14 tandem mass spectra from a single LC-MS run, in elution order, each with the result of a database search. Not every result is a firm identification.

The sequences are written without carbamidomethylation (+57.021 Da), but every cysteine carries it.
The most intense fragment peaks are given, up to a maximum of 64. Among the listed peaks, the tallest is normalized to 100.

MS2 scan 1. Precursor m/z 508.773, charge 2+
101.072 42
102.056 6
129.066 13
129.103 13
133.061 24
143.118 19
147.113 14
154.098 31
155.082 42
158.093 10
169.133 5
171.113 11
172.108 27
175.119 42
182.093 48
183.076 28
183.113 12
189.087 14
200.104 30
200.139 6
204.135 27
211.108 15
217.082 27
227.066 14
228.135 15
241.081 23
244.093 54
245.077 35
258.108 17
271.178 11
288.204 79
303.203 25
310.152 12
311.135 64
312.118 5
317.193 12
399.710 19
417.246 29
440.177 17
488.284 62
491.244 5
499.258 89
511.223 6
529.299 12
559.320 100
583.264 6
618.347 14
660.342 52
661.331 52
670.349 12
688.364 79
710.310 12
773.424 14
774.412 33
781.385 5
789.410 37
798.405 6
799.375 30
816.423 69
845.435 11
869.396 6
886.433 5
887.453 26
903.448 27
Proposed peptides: {"LNGNSEVVGK": "90%"}
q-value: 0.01; Species: Gallus gallus
Ions assigned:
mz,ion
147.11,y1
204.14,y2
303.20,y3
618.35,y6
789.41,y8
903.45,y9
228.14,b2
129.10,y1-H2O
886.43,y9-NH3
211.11,b2-NH3
200.14,a2
102.06,Imm-E

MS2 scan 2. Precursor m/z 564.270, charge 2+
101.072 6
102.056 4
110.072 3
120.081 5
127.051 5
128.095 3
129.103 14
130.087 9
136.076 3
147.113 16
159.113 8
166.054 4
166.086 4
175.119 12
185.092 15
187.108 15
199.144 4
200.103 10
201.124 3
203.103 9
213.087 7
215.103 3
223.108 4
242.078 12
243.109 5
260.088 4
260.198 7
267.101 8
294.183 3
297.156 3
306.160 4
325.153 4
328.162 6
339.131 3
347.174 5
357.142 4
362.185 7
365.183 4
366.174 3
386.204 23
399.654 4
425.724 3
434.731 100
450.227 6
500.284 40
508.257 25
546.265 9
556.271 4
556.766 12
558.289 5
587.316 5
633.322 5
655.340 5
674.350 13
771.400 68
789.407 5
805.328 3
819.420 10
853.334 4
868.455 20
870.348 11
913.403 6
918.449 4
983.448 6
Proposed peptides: {"GSDPPSSPVER": "98%"}
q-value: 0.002; Species: Gallus gallus
Ions assigned:
mz,ion
175.12,y1
500.28,y4
587.32,y5
674.35,y6
771.40,y7
386.20,y7++
868.46,y8
434.73,y8++
260.09,b3
357.14,b4
425.72,y8-H2O++
127.05,b2-H2O
242.08,b3-H2O
339.13,b4-H2O
185.09,int. PS
213.09,int. DP
102.06,Imm-E

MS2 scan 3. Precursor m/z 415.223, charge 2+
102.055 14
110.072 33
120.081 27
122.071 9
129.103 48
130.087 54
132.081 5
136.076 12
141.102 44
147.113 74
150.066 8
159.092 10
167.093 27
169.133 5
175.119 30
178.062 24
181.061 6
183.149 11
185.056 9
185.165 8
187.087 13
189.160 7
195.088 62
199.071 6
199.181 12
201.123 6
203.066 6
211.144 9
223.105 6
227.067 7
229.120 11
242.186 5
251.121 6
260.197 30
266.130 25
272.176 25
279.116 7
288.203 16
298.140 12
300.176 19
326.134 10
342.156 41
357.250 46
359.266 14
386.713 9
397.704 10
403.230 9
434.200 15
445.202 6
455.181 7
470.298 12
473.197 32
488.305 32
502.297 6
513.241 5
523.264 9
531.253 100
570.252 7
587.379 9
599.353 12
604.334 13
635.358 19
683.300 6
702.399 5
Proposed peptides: {"GHFMPLK": "90%"}
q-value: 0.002; Species: Gallus gallus
Ions assigned:
mz,ion
147.11,y1
260.20,y2
357.25,y3
635.36,y5
386.71,y6++
195.09,b2
342.16,b3
473.20,b4
570.25,b5
129.10,y1-H2O
130.09,y1-NH3
242.19,y2-H2O
167.09,a2
445.20,a4
110.07,Imm-H
120.08,Imm-F

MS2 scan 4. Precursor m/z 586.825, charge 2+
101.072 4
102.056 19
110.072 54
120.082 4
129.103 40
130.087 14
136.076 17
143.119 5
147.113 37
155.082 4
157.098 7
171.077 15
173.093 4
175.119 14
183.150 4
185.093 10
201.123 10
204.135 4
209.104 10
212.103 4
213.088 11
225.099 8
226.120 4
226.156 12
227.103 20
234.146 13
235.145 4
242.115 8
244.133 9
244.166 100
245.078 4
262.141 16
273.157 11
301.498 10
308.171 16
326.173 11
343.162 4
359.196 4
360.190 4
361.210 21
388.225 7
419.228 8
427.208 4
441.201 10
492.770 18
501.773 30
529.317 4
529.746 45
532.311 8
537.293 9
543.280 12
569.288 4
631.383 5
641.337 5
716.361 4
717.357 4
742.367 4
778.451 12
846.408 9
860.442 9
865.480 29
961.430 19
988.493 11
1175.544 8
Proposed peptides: unidentified

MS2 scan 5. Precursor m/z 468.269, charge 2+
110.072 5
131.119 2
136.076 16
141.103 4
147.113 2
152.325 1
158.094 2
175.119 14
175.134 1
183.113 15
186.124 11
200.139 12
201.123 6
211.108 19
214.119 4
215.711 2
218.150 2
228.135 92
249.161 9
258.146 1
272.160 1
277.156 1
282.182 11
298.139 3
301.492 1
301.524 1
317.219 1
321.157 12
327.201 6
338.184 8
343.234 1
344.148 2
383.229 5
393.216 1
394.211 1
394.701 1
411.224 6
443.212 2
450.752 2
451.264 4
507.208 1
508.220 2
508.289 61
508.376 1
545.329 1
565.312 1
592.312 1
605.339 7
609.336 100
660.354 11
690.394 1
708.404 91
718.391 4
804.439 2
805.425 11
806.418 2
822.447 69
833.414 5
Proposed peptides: {"INVTGIYR": "98%"}
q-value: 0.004; Species: Gallus gallus
Ions assigned:
mz,ion
175.12,y1
338.18,y2
451.26,y3
508.29,y4
609.34,y5
708.40,y6
822.45,y7
228.14,b2
327.20,b3
158.09,y1-NH3
321.16,y2-NH3
592.31,y5-NH3
690.39,y6-H2O
804.44,y7-H2O
805.43,y7-NH3
211.11,b2-NH3
411.22,b4-NH3
200.14,a2
183.11,int. VT-H2O
186.12,int. NV-CO
201.12,int. VT
214.12,int. NV
249.16,int. IY-CO
258.15,int. VTG
272.16,int. TGI
277.16,int. IY
136.08,Imm-Y

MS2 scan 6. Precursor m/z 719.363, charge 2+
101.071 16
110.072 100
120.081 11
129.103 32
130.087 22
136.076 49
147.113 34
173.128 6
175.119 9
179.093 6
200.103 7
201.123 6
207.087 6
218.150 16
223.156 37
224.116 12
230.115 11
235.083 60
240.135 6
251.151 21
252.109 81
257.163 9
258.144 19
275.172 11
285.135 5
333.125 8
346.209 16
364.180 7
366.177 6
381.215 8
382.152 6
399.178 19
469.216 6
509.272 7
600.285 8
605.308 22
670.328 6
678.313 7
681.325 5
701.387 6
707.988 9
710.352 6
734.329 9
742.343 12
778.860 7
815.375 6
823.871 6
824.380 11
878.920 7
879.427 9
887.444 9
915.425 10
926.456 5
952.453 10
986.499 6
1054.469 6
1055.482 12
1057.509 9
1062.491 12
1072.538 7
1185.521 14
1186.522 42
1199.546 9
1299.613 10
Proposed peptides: unknown
A peptide near this m/z would explain some peaks: NHFTVAQSAHFDQYYAQK, 3+, precursor 719.00. Ions: y1 147.11, b2 252.11, y2 275.17, y3 346.21, b3 399.18, y4 509.27, b6 670.33, y7 915.43, y8 1062.49, y9 1199.55

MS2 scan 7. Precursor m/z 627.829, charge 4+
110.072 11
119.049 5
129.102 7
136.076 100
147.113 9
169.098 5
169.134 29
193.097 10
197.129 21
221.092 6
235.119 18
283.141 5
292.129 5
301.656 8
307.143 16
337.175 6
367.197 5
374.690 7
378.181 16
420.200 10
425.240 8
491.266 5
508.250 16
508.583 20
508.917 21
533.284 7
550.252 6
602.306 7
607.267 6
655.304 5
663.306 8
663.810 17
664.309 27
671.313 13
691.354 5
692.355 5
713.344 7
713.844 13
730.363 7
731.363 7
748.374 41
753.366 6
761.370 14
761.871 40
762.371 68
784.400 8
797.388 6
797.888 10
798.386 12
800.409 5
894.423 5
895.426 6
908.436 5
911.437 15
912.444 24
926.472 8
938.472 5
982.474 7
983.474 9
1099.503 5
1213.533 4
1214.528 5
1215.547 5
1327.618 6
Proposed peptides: unknown

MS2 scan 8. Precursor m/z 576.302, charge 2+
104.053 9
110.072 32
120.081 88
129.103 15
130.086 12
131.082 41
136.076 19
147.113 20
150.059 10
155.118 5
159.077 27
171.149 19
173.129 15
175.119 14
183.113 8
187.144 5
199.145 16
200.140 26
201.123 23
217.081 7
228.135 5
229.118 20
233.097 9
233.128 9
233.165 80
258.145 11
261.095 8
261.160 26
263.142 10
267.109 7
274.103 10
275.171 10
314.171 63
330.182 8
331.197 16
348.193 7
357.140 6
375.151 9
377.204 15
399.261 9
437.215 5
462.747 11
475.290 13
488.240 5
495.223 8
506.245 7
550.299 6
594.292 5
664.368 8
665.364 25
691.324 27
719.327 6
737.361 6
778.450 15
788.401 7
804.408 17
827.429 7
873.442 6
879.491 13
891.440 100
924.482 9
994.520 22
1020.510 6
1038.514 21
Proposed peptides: {"LFSLNAETEK": "99%"}
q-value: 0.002
Ions assigned:
mz,ion
147.11,y1
377.20,y3
506.25,y4
691.32,y6
804.41,y7
891.44,y8
1038.51,y9
261.16,b2
348.19,b3
129.10,y1-H2O
130.09,y1-NH3
258.15,y2-H2O
488.24,y4-H2O
437.22,y8-H2O++
330.18,b3-H2O
233.17,a2
173.13,int. SL-CO
183.11,int. SL-H2O
201.12,int. SL
120.08,Imm-F
Looks chimeric with: NLPYAYVPSK, 2+, precursor 576.31. Ions: b2 228.14, y3 331.20, y6 664.37, y7 827.43, y8 924.48

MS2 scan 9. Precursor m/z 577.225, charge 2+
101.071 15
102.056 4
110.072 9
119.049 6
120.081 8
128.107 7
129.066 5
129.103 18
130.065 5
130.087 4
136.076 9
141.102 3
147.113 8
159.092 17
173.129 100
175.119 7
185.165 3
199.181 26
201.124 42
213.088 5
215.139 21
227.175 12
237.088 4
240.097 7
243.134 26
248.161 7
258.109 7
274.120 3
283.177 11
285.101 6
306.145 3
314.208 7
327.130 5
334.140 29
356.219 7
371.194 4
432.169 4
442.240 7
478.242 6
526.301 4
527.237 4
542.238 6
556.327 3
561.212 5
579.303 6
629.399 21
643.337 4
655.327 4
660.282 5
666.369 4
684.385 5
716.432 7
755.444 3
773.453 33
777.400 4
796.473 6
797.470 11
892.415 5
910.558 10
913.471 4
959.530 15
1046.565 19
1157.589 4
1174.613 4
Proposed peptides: unassigned

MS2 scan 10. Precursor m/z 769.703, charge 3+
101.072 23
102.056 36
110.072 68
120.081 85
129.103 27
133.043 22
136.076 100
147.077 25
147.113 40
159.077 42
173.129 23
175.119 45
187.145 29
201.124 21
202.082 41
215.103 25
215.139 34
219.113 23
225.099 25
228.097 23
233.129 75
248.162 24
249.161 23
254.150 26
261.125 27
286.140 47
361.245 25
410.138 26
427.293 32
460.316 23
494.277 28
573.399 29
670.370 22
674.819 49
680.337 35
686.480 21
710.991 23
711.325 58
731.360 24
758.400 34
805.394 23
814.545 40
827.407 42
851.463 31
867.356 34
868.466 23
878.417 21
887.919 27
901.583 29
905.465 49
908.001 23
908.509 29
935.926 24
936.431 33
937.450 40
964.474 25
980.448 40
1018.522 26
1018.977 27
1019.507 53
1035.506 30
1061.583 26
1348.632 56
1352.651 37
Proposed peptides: unknown

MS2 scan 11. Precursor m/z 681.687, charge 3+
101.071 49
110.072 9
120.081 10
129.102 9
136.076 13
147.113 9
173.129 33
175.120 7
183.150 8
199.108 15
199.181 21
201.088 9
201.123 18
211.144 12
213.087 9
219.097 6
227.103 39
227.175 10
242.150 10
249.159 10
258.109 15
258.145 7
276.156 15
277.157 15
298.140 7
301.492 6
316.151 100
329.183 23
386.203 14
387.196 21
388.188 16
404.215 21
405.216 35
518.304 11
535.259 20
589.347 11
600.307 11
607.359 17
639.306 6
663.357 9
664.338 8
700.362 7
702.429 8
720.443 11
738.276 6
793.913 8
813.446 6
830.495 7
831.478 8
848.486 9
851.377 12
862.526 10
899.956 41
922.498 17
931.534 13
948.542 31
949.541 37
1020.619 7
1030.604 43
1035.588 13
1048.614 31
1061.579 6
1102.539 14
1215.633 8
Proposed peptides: {"LLEEETLLSDSISSHLEK": "90%"}
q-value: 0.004; Species: Gallus gallus
Ions assigned:
mz,ion
147.11,y1
276.16,y2
700.36,y6
813.45,y7
1102.54,y10
1215.63,y11
227.18,b2
129.10,y1-H2O
258.15,y2-H2O
199.18,a2
110.07,Imm-H

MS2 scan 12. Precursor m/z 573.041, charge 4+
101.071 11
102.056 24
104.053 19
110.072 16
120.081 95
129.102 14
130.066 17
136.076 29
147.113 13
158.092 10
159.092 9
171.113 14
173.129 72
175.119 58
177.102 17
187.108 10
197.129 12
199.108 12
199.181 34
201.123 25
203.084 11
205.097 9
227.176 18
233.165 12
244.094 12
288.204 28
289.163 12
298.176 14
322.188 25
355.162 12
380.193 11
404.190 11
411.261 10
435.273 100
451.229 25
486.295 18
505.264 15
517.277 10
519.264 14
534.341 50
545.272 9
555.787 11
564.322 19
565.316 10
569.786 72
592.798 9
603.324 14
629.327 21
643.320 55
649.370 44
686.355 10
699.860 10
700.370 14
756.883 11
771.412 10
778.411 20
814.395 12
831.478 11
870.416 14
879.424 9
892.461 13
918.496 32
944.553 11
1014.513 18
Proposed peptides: none found

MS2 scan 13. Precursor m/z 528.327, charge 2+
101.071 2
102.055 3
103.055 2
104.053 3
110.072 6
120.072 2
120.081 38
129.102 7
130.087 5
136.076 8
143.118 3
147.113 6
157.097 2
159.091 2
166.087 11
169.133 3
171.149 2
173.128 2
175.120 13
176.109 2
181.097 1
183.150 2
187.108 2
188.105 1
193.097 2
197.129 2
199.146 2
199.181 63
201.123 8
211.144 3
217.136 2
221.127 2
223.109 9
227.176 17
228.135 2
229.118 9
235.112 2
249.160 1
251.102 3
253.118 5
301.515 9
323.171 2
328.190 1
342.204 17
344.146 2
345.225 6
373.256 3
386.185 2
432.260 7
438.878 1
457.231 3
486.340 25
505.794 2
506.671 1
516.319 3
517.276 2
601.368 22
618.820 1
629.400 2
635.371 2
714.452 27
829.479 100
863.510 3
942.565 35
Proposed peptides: {"ILDLDLVVR": "95%"}
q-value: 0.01
Ions assigned:
mz,ion
175.12,y1
373.26,y3
486.34,y4
601.37,y5
714.45,y6
829.48,y7
942.57,y8
227.18,b2
342.20,b3
199.18,a2
171.15,int. VV-CO
199.15,int. VV
201.12,int. LD-CO
229.12,int. LD
328.19,int. DLV
344.15,int. DLD
457.23,int. LDLD

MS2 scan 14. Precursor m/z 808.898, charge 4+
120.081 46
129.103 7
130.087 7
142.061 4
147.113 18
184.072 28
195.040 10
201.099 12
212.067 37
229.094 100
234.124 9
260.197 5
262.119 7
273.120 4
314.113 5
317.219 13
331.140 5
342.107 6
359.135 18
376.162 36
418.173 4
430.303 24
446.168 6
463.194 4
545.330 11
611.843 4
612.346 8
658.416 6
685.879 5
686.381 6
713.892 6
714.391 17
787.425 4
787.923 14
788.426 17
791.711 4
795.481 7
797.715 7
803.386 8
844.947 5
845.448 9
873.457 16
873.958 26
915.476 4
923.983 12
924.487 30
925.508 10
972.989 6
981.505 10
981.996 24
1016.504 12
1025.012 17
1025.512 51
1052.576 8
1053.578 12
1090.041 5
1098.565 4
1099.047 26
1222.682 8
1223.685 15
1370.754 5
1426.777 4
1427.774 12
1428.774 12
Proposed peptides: no peptide assigned
A peptide near this m/z would explain some peaks: NNFSDTGNFGFGIQEHIDLGIK, 3+, precursor 808.39. Ions: y1 147.11, b2 229.09, y2 260.20, y3 317.22, b3 376.16, y4 430.30, b4 463.19, y5 545.33, y6 658.42, y9 1052.58, y11 1222.68, y13 1426.78

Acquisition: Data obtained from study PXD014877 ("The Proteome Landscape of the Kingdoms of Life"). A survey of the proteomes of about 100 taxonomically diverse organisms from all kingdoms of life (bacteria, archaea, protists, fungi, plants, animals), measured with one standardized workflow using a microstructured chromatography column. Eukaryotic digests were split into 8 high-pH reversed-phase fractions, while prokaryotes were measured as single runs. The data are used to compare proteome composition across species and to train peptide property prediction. Digestion was done with trypsin. Fragment spectra were generated by HCD and measured on Q Exactive.